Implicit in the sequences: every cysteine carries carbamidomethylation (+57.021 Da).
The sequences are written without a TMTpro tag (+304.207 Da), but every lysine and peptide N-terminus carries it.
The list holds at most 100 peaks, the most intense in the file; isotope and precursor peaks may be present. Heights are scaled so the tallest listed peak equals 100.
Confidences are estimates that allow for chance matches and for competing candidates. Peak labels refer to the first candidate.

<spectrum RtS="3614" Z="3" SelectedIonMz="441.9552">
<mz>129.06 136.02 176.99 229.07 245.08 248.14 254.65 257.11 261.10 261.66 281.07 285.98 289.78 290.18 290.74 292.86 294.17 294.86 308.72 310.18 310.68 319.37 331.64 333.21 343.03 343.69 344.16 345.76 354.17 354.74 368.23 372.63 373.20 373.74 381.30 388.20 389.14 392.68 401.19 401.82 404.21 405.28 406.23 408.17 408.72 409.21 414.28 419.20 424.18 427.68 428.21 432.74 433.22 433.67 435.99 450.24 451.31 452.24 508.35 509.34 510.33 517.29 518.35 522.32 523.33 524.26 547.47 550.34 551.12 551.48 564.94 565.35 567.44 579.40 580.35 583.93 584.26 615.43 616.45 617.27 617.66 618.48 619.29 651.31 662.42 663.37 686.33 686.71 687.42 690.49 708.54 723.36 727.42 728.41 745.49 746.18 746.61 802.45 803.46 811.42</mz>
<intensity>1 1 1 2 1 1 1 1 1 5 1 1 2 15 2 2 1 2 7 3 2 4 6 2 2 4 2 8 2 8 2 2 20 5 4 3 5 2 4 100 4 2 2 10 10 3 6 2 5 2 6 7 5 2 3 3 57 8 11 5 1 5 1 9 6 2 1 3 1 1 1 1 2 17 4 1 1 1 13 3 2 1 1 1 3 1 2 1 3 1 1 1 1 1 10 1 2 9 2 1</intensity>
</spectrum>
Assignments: y1 at 451.31, y2 at 522.32, y3 at 579.40, y3(2+) at 290.18, y4(2+) at 354.74, b2 at 517.29, b3 at 616.45, b4 at 745.49, b4(2+) at 373.20, b5 at 802.45, b5(2+) at 401.82, y1 13C at 452.24, b2 13C at 518.35, y3 13C at 580.35, b3 13C at 617.27, b5 13C at 803.46
Peptide: VIVEGAK (confidence 99%)
PTMs: only the fixed ones
Molecular formula: C48[13C]14H108N10[15N]4O16
Monoisotopic mass: 1322.8419 Da
Matched intensity: 55%
Backbone bonds with an ion: 5 of 6
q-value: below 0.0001
Observed mass: 1322.844 Da
Residues whose order the peaks leave open: V1-I2

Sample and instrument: In terms of species, the sample is from Streptomyces formicae. Protein digestion was performed with trypsin. Setup: Orbitrap Eclipse, CID. MS2 resolution: low (0.5 m/z tolerance).